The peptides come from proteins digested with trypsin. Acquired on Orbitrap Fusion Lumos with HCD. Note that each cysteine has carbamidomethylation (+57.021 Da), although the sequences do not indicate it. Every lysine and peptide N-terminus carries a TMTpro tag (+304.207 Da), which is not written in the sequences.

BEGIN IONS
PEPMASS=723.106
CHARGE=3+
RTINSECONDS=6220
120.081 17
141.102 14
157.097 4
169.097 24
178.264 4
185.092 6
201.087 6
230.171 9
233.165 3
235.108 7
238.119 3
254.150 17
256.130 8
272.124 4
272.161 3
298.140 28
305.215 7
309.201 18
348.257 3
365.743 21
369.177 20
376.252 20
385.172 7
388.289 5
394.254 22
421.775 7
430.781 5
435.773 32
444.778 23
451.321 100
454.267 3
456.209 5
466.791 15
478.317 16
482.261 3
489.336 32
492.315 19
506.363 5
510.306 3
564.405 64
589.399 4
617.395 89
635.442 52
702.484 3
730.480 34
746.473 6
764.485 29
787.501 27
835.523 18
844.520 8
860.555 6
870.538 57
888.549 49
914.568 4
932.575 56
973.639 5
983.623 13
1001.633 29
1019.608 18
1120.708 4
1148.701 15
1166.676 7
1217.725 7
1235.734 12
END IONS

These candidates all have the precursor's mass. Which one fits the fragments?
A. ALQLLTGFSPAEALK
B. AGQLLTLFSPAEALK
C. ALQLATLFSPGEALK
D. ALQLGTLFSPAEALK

D
The b and y ion matches total 17 for A, 16 for B, 8 for C and 19 for D.

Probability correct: 0.99
Ion assignments:
  451.321 y1
  564.405 y2
  635.442 y3
  764.485 y4
  835.523 y5
  932.575 y6
  466.791 y6^2+
  1019.608 y7
  510.306 y7^2+
  1166.676 y8
  376.252 b1
  489.336 b2
  617.395 b3
  730.480 b4
  787.501 b5
  888.549 b6
  1001.633 b7
  1148.701 b8
  1235.734 b9
  746.473 y4-H2O
  914.568 y6-H2O
  870.538 b6-H2O
  983.623 b7-H2O
  1217.725 b9-H2O
  348.257 a1
  589.399 a3
  702.484 a4
  860.555 a6
  973.639 a7
  1120.708 a8
  141.102 internal-PA-CO
  157.097 internal-SP-CO
  169.097 internal-PA
  185.092 internal-SP
  201.087 internal-AE
  235.108 internal-FS
  238.119 internal-SPA-H2O
  254.150 internal-LGT-H2O
  256.130 internal-SPA
  272.124 internal-AEA
  272.161 internal-LGT
  298.140 internal-PAE
  369.177 internal-PAEA
  385.172 internal-SPAE
  482.261 internal-PAEAL
  120.081 imm. F
  305.215 whole tag